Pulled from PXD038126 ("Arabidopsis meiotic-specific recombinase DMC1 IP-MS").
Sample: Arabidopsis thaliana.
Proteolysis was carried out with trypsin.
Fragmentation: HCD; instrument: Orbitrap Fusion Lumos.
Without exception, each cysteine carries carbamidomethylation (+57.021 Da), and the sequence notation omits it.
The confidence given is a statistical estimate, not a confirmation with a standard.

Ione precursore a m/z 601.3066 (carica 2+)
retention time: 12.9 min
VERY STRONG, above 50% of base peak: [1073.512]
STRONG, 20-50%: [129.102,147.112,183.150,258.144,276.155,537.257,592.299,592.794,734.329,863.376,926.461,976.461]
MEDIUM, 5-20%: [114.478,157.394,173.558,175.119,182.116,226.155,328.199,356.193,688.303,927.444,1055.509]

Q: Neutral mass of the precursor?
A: Neutral mass: 1200.599 Da; formula: (m/z − 1.00728) × 2.

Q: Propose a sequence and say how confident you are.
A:
1) KPIENNTEEK (0.99)

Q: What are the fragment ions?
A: 147.112: y1, 276.155: y2, 734.329: y6, 863.376: y7, 976.461: y8, 1073.512: y9, 537.257: y9^2+, 226.155: b2, 926.461: b8, 1055.509: b9, 129.102: y1-H2O, 258.144: y2-H2O, 592.299: precursor-H2O^2+, 592.794: precursor-NH3^2+

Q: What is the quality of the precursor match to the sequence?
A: Compared with the calculated m/z (601.3066), the error amounts to 0.0 ppm.

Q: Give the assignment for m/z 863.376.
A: m/z 863.376 = y7; the last 7 residues (ENNTEEK), charge 1+.

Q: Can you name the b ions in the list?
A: b2, b8 and b9.